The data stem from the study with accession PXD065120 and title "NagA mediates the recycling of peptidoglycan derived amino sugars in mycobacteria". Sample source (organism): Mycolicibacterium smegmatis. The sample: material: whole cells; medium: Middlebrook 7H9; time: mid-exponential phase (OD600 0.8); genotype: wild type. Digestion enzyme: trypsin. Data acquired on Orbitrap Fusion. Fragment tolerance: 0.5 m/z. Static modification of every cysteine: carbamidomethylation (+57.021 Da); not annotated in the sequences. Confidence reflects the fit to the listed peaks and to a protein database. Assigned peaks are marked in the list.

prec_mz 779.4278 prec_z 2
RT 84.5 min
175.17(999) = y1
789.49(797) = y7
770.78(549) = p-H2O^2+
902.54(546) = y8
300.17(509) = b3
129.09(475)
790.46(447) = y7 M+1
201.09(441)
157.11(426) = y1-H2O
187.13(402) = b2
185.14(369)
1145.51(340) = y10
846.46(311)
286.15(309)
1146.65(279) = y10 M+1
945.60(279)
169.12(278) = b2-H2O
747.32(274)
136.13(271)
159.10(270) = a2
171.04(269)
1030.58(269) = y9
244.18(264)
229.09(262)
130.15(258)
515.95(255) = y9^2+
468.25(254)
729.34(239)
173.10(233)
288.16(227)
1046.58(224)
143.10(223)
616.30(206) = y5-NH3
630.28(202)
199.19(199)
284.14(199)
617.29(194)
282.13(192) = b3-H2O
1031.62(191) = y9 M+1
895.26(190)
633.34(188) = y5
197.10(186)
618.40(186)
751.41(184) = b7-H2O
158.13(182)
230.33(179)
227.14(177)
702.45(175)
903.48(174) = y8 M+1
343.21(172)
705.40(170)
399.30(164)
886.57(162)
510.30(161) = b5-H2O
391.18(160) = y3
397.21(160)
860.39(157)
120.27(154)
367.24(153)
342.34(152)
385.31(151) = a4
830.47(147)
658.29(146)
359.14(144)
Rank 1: EGLLDKLGVELTDR
P(correct): 0.99
Other candidates: n/a
PTMs: none; Calculated mass: 1556.8410 Da; Share of listed intensity explained: 47%; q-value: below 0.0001; Measured neutral mass: 1556.841 Da; Order not fixed by the main ion series: E1-G2, G8-V9, E10-L11, T12-D13